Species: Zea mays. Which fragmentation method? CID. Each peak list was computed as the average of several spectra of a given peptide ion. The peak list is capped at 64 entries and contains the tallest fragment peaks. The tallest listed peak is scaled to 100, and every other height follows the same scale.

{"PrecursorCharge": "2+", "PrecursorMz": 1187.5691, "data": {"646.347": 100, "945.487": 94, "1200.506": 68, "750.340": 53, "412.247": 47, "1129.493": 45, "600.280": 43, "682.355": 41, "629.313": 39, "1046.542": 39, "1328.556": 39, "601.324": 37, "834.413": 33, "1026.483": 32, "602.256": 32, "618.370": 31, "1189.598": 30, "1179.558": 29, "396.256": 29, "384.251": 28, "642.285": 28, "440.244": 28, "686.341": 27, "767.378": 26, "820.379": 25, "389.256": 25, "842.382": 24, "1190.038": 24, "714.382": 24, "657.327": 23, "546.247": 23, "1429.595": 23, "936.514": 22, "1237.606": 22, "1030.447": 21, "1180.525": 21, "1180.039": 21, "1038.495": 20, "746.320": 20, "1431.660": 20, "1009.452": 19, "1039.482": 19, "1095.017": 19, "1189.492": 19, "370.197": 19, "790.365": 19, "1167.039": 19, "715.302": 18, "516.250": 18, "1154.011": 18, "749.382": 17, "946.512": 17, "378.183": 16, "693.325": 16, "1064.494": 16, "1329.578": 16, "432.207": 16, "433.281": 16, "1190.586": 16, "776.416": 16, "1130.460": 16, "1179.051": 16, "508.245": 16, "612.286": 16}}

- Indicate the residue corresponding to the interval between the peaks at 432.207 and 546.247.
  Peak-to-peak difference 114.040; matches asparagine (N), residue mass 114.043.

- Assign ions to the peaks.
  b(6) 646.347; b(9) 945.487; y(10) 1200.506; y(6) 750.340; b(4) 412.247; y(9) 1129.493; b(6)-NH3 629.313; b(10) 1046.542; y(11) 1328.556; p-NH3++ M+1 1179.558; a(4) 384.251; b(7)-NH3 686.341; y(4) 546.247; y(12) 1429.595; y(18)++ 1038.495; y(19)++ 1095.017; y(12)++ 715.302; y(5) 693.325; y(11) M+1 1329.578; y(3) 432.207; p-NH3++ 1179.051

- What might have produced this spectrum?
  ANLIAYGELTQATYDGFNQER (prob. 0.99)

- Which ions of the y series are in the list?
  y3, y4, y5, y6, y9, y10, y11, y12, y18 and y19.